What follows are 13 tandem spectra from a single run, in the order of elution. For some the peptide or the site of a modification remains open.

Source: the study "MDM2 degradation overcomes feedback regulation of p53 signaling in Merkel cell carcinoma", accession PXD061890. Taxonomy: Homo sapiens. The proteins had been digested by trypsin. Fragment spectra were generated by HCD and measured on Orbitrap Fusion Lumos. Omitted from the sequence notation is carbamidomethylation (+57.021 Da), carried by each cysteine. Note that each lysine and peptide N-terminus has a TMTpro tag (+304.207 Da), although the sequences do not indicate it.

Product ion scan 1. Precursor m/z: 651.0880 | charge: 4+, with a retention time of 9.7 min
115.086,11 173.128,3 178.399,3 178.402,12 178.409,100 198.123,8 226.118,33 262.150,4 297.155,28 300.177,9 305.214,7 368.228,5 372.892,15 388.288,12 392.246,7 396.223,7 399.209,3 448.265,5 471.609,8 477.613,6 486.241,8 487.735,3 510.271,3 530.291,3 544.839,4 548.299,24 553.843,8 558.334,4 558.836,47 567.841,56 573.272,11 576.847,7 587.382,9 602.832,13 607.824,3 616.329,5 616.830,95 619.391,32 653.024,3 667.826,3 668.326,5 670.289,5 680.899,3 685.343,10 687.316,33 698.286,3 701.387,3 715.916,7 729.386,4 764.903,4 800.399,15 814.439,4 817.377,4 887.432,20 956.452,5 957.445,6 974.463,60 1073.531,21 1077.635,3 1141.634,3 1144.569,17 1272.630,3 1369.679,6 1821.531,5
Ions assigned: y(2) = 262.15, y(3) = 399.21, y(4) = 486.24, y(5) = 573.27, y(6) = 687.32, y(7) = 800.40, y(8) = 887.43, y(9) = 974.46, y(9)^2 = 487.74, y(10) = 1073.53, y(11) = 1144.57, y(12) = 1272.63, y(13) = 1369.68, y(13)^2 = 685.34, b(1) = 392.25, b(6)^2 = 616.83, b(8)^2 = 729.39, b(9)^2 = 764.90, b(10)^2 = 814.44, y(6)-NH3 = 670.29, y(9)-H2O = 956.45, y(9)-NH3 = 957.45, b(3)-H3PO4 = 548.30, b(6)-H3PO4^2 = 567.84, b(6)-H2O^2 = 607.82, b(9)-H3PO4^2 = 715.92, int(PQ-CO) = 198.12, int(PQ) = 226.12, int(PQA) = 297.16, int(PQAV) = 396.22, int(PGK) = 587.38, tag ion = 305.21
Putative peptide: SSS(ph)PGKPQAVSSLNSSHSR (prob. 75%); alternatively SS(ph)SPGKPQAVSSLNSSHSR (prob. 25%)

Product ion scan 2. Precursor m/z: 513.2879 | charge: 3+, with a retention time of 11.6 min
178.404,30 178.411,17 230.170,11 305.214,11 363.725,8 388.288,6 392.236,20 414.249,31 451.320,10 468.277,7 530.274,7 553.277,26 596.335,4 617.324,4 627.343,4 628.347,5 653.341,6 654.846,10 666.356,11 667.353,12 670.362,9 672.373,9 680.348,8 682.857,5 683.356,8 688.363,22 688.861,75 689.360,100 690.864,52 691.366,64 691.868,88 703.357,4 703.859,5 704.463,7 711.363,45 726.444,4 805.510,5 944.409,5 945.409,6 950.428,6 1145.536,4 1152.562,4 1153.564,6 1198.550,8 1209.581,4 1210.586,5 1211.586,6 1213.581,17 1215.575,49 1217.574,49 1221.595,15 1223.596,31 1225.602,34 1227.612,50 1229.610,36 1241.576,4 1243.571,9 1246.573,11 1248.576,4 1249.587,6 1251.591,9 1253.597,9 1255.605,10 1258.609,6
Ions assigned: none
Putative peptide: unassigned

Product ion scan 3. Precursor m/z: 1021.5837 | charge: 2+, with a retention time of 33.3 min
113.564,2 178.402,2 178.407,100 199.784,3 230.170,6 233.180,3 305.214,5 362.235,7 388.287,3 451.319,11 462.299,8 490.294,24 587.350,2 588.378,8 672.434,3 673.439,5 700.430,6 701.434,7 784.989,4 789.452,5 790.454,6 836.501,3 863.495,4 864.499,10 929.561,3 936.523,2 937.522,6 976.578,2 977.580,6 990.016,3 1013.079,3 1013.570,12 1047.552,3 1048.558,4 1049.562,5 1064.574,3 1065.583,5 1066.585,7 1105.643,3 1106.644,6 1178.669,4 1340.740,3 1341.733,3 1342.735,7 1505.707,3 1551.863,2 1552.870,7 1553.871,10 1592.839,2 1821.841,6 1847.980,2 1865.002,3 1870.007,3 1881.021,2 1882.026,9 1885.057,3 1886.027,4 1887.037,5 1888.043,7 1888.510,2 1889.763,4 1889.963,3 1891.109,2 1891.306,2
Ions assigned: y(1) = 451.32, y(2) = 588.38, y(4) = 789.45, y(5) = 936.52, y(6) = 1064.57, b(1) = 362.24, b(2) = 490.29, b(3) = 587.35, b(4) = 700.43, b(5) = 863.50, b(6) = 976.58, y(6)-NH3 = 1047.55, a(2) = 462.30, a(4) = 672.43, tag ion = 305.21, a(4) 13C = 673.44, b(4) 13C = 701.43, y(4) 13C = 790.45, b(5) 13C = 864.50, y(5) 13C = 937.52, b(6) 13C = 977.58, y(6)-NH3 13C = 1048.56, y(6)-NH3 13C2 = 1049.56, y(6) 13C = 1065.58, y(6) 13C2 = 1066.59
Putative peptide: GQPIYIQFSNHK as its M+2 isotope (prob. 99%)

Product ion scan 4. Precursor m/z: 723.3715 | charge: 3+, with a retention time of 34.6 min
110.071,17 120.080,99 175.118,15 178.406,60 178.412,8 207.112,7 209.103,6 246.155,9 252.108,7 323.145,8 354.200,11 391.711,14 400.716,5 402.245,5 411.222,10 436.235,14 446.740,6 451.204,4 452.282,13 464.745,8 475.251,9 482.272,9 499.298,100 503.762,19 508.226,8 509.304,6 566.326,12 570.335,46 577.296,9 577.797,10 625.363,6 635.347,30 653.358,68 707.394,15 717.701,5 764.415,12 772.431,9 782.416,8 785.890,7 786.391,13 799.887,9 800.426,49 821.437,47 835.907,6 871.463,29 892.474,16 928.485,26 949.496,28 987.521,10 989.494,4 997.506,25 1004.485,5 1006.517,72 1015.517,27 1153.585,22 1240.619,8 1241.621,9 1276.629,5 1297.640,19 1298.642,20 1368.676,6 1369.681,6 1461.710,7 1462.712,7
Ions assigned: y(1) = 175.12, y(2) = 246.16, y(4) = 402.25, y(5) = 499.30, y(6) = 570.34, y(7) = 707.39, y(7)^2 = 354.20, y(8) = 764.42, y(9) = 821.44, y(9)^2 = 411.22, y(10) = 892.47, y(10)^2 = 446.74, y(11) = 949.50, y(11)^2 = 475.25, y(12) = 1006.52, y(12)^2 = 503.76, y(13) = 1153.59, y(13)^2 = 577.30, y(14) = 1240.62, y(15) = 1297.64, y(16) = 1368.68, b(1) = 452.28, b(2) = 509.30, b(3) = 566.33, b(4) = 653.36, b(5) = 800.43, b(6) = 871.46, b(7) = 928.49, b(8) = 1015.52, b(11) = 1276.63, b(14) = 1461.71, b(15)^2 = 799.89, y(5)-NH3 = 482.27, y(12)-NH3 = 989.49, b(4)-H2O = 635.35, b(5)-H2O = 782.42, a(4) = 625.36, a(5) = 772.43, a(8) = 987.52, precursor-NH3^3 = 717.70, int(HA) = 209.10, int(GGH) = 252.11, int(AGGH) = 323.15, immonium H = 110.07, immonium F = 120.08, y(13)^2 13C = 577.80, y(14) 13C = 1241.62, y(15) 13C = 1298.64, y(16) 13C = 1369.68, b(14) 13C = 1462.71
Putative peptide: FGGSFAGSFGGAGGHAPGVAR (prob. 99%)

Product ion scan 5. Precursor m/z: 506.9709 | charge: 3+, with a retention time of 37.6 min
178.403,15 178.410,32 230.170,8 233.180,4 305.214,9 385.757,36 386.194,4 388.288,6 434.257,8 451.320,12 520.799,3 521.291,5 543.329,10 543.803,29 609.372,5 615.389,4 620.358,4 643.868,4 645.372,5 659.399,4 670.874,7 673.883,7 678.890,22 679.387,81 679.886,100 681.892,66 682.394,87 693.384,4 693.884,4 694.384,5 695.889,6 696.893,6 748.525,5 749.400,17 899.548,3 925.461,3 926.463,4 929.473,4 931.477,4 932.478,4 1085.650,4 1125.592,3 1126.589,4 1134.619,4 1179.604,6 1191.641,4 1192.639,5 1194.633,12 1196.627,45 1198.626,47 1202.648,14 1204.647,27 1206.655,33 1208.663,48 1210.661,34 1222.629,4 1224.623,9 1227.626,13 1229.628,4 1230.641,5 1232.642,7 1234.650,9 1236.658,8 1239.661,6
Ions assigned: none
Putative peptide: none found

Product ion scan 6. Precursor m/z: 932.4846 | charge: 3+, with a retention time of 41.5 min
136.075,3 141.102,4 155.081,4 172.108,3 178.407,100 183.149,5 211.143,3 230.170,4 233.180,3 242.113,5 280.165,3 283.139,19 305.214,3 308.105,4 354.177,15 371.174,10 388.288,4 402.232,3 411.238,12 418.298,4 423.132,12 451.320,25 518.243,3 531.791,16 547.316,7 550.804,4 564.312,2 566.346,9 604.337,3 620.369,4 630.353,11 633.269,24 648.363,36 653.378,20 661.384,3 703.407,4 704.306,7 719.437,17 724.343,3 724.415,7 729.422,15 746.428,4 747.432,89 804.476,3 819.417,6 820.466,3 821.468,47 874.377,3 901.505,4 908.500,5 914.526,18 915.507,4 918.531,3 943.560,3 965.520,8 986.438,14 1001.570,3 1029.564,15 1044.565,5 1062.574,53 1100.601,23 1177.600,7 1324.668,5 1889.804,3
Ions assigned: y(1) = 451.32, y(2) = 566.35, y(3) = 653.38, y(4) = 724.42, y(5) = 821.47, y(5)^2 = 411.24, y(6) = 908.50, y(7) = 965.52, y(8) = 1062.57, y(8)^2 = 531.79, y(9) = 1177.60, y(10) = 1324.67, b(3) = 547.32, b(4) = 648.36, b(5) = 747.43, b(7) = 901.51, b(8) = 1029.56, b(9) = 1100.60, y(5)-H2O^2 = 402.23, y(8)-H2O = 1044.57, b(4)-H2O = 630.35, b(5)-H2O = 729.42, a(4) = 620.37, a(5) = 719.44, a(8) = 1001.57, int(PG) = 155.08, int(PL-CO) = 183.15, int(PL) = 211.14, int(PGS) = 242.11, int(PGQ) = 283.14, int(CF) = 308.11, int(PGQA) = 354.18, int(PLC) = 371.17, int(CFD) = 423.13, int(PLCF) = 518.24, int(PGQAPL) = 564.31, int(PLCFD) = 633.27, tag ion = 305.21
Putative peptide: GGQTVPGQAPLCFDPGSPASDK as its M+1 isotope (prob. 99%)

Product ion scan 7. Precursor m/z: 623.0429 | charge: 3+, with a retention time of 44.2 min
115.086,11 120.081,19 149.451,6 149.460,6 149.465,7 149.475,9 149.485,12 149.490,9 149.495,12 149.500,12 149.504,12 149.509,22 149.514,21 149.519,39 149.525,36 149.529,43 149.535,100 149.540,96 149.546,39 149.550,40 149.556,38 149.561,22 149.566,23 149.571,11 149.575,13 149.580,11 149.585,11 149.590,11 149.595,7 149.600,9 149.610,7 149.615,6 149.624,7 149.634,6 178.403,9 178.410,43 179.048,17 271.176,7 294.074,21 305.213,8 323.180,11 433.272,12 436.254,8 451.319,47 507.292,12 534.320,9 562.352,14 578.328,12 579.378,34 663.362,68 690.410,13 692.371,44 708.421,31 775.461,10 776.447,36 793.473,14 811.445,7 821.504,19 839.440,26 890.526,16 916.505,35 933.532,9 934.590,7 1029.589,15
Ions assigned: y(1) = 451.32, y(2) = 579.38, y(3) = 708.42, y(4) = 821.50, y(5) = 934.59, b(1) = 433.27, b(2) = 534.32, b(3) = 663.36, b(4) = 776.45, y(2)-NH3 = 562.35, y(3)-H2O = 690.41, tag ion = 305.21
Putative peptide: QTELRLLEQK as its M+1 isotope (prob. 85%)

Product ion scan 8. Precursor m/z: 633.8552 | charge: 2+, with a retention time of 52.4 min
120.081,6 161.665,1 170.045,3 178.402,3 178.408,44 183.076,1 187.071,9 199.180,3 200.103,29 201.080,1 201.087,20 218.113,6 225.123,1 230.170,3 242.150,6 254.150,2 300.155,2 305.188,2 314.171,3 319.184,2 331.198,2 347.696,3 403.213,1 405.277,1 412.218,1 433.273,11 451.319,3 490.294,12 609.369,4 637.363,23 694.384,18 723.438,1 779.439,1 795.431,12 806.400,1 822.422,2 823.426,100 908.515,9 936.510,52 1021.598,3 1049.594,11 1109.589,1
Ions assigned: y(2) = 218.11, y(3) = 331.20, b(1) = 433.27, b(2) = 490.29, b(3) = 637.36, b(4) = 694.38, b(5) = 823.43, b(6) = 936.51, b(7) = 1049.59, y(2)-H2O = 200.10, y(2)-NH3 = 201.09, y(3)-NH3 = 314.17, b(5)-NH3 = 806.40, a(1) = 405.28, a(3) = 609.37, a(5) = 795.43, a(6) = 908.52, a(7) = 1021.60, int(GE) = 187.07, int(LQ) = 242.15, int(GEL) = 300.16, immonium F = 120.08
Putative peptide: QGFGELLQA (prob. 99%)

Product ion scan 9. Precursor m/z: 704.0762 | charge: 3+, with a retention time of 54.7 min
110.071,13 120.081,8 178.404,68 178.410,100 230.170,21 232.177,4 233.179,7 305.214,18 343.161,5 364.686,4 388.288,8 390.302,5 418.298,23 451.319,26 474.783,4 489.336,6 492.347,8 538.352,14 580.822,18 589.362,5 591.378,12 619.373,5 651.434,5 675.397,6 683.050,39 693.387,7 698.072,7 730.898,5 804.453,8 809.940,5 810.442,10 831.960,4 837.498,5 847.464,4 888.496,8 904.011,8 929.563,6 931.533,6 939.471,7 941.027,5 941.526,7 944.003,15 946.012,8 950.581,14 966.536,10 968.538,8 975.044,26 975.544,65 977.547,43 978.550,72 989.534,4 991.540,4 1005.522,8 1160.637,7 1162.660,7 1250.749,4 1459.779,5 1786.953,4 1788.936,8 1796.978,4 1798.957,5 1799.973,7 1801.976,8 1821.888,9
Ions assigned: y(1) = 451.32, y(2) = 538.35, y(3) = 651.43, y(5) = 837.50, y(6) = 950.58, y(8) = 1162.66, b(1) = 418.30, b(3) = 693.39, b(5)^2 = 474.78, b(7) = 1160.64, b(7)^2 = 580.82, b(10) = 1459.78, y(11)-NH3^2 = 809.94, b(5)-NH3 = 931.53, a(1) = 390.30, precursor-H2O^3 = 698.07, tag ion = 305.21
Putative peptide: LGW(diox)VRPDLGELSK (prob. 90%)

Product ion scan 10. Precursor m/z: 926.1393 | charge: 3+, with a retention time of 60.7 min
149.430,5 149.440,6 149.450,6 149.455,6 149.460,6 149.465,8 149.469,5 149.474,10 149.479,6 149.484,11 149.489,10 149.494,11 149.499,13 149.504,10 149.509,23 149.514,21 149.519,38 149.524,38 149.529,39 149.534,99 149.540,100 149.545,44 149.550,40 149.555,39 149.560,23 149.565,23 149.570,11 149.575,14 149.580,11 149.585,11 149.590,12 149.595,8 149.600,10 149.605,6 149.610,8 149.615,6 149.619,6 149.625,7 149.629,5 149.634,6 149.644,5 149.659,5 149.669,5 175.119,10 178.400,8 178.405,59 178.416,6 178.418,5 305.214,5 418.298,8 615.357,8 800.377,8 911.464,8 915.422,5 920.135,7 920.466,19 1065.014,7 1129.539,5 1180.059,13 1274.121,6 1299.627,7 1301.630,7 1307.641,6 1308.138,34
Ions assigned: y(1) = 175.12, y(6) = 615.36, y(17)^2 = 915.42, y(20)^2 = 1065.01, y(21)^2 = 1129.54, y(22)^2 = 1180.06, b(1) = 418.30, y(9)-H2O = 911.46, precursor-H2O^3 = 920.14, precursor-NH3^3 = 920.47, tag ion = 305.21
Putative peptide: LTETVVTEYLNSGNANEAVNGVR plus a sodium ion in place of a proton (+21.982 Da), site not determined (prob. 35%)

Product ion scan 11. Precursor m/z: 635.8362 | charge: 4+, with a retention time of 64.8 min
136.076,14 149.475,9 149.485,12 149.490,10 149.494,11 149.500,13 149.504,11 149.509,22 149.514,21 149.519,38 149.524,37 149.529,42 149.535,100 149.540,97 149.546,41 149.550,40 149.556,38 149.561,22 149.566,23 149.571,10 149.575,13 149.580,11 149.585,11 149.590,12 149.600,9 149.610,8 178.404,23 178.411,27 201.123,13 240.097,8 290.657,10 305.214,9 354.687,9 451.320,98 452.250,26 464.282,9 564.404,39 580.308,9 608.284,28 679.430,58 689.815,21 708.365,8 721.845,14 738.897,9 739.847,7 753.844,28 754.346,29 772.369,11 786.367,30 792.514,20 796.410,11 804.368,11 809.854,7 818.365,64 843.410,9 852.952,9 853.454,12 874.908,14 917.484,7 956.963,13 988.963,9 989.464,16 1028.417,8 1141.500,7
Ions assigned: y(1) = 451.32, y(2) = 564.40, y(3) = 679.43, y(4) = 792.51, y(9)^2 = 738.90, y(10)^2 = 796.41, y(11)^2 = 852.95, b(1) = 452.25, b(2) = 580.31, b(3) = 708.37, immonium Y = 136.08, tag ion = 305.21, y(11)^2 13C = 853.45
Putative peptide: M(ox)QQQLDEYQELLDIK with a sodium ion in place of a proton (+21.982 Da) (unlocalised) (prob. 90%)

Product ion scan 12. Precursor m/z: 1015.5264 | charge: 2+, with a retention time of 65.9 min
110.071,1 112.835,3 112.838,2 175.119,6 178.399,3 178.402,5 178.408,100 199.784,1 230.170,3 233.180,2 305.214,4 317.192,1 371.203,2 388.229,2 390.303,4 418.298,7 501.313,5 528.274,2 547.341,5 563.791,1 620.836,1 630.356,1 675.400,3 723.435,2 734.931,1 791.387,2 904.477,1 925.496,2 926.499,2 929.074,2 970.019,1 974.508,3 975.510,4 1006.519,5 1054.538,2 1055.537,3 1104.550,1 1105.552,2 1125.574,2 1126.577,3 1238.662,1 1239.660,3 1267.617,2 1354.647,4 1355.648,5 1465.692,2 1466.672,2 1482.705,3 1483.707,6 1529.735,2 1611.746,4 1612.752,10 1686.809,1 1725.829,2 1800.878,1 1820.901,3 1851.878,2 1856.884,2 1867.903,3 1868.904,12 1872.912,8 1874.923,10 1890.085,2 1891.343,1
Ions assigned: y(1) = 175.12, y(3) = 317.19, y(4) = 388.23, y(5) = 501.31, y(6) = 630.36, y(9) = 974.51, b(1) = 418.30, b(2) = 547.34, b(3) = 675.40, b(5) = 925.50, b(6) = 1054.54, b(7) = 1125.57, b(8) = 1238.66, y(4)-NH3 = 371.20, a(1) = 390.30, tag ion = 305.21, b(5) 13C = 926.50, y(9) 13C = 975.51, b(6) 13C = 1055.54, b(7) 13C = 1126.58, b(8) 13C = 1239.66
Putative peptide: LEQSYEALCELAAAR as its M+2 isotope (prob. 99%)

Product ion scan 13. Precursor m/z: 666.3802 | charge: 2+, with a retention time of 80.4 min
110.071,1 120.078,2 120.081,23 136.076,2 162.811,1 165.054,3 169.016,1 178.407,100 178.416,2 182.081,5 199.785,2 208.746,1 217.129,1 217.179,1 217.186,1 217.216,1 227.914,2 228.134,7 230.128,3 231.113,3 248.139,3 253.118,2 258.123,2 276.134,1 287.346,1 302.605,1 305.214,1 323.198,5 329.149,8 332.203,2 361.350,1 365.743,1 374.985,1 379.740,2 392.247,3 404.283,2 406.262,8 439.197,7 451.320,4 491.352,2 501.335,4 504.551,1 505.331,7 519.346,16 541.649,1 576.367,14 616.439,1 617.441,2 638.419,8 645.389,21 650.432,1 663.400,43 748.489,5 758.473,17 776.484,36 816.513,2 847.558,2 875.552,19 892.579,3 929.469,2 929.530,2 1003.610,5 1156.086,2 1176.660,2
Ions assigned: y(1) = 182.08, y(2) = 329.15, b(1) = 392.25, b(2) = 505.33, b(3) = 576.37, b(4) = 663.40, b(5) = 776.48, b(6) = 875.55, b(7) = 1003.61, y(3)-H2O = 439.20, b(4)-H2O = 645.39, b(5)-H2O = 758.47, a(5) = 748.49, a(6) = 847.56, int(VQ) = 228.13, int(QF-CO) = 248.14, int(QF) = 276.13, immonium F = 120.08, immonium Y = 136.08, tag ion = 305.21
Putative peptide: SLASIVQFY (prob. 99%)